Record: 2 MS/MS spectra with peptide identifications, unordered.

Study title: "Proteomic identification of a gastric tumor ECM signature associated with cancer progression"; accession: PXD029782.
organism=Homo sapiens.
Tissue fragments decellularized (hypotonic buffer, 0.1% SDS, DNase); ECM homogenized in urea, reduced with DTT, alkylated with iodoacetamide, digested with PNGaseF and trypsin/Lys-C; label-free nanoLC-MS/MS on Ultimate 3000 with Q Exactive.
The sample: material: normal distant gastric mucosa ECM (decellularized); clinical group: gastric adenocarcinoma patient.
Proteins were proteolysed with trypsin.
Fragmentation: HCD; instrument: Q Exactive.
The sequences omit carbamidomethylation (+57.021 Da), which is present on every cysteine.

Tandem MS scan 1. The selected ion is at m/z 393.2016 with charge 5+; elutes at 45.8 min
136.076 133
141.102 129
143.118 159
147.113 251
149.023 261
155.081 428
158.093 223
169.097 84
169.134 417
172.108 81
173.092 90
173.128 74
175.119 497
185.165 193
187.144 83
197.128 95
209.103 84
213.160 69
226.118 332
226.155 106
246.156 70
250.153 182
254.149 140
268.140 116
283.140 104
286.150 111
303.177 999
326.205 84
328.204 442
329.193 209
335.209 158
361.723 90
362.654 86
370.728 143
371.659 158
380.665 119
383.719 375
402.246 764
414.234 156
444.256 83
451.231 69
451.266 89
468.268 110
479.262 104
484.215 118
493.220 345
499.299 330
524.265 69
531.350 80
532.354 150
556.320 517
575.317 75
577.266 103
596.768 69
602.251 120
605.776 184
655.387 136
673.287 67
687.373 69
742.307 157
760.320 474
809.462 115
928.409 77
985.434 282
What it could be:
1. SGDRGETGPAGPAGPVGPVGAR | secure, 99%
Ions assigned: y1 at 175.119, y2 at 246.156, y3 at 303.177, y4 at 402.246, y5 at 499.299, y5²⁺ at 250.153, y6 at 556.320, y7 at 655.387, y9 at 809.462, b6 at 602.251, b8 at 760.320, b8²⁺ at 380.665, b10 at 928.409, b11 at 985.434, b11²⁺ at 493.220, b13²⁺ at 577.266, b14²⁺ at 605.776, y1-NH3 at 158.093, y3-NH3 at 286.150, b8-H2O at 742.307, b8-H2O²⁺ at 371.659, b11-H2O²⁺ at 484.215, b14-H2O²⁺ at 596.768, internal-PA-CO at 141.102, internal-GP at 155.081, internal-PA at 169.097, internal-PV-CO at 169.134, internal-PV at 197.128, internal-GPA at 226.118, internal-GPV at 254.149, internal-GPAG at 283.140, internal-PAGPAG at 451.231, internal-PAGPVG at 479.262

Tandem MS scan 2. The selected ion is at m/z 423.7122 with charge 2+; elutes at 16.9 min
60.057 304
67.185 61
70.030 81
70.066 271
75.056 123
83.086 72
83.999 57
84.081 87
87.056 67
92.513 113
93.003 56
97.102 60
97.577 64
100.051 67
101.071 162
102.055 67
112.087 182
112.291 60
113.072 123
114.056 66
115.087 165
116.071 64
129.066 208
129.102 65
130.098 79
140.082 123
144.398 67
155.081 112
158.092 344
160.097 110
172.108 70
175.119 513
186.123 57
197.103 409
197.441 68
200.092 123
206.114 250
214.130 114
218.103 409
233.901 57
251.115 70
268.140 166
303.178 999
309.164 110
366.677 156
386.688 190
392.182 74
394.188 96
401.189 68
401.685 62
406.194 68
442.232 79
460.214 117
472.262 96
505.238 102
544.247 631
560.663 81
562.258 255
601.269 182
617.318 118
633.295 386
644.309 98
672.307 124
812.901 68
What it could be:
1. GRAGSDGAR | secure, 99%
Ions assigned: y1 at 175.119, y3 at 303.178, y5 at 505.238, y6 at 562.258, y7 at 633.295, b2 at 214.130, b6 at 544.247, b7 at 601.269, b8 at 672.307, y1-NH3 at 158.092, y8-NH3²⁺ at 386.688, b2-NH3 at 197.103, b3-NH3 at 268.140, a8 at 644.309, internal-AG-CO at 101.071, internal-AG at 129.066, immonium R-NH3 at 112.087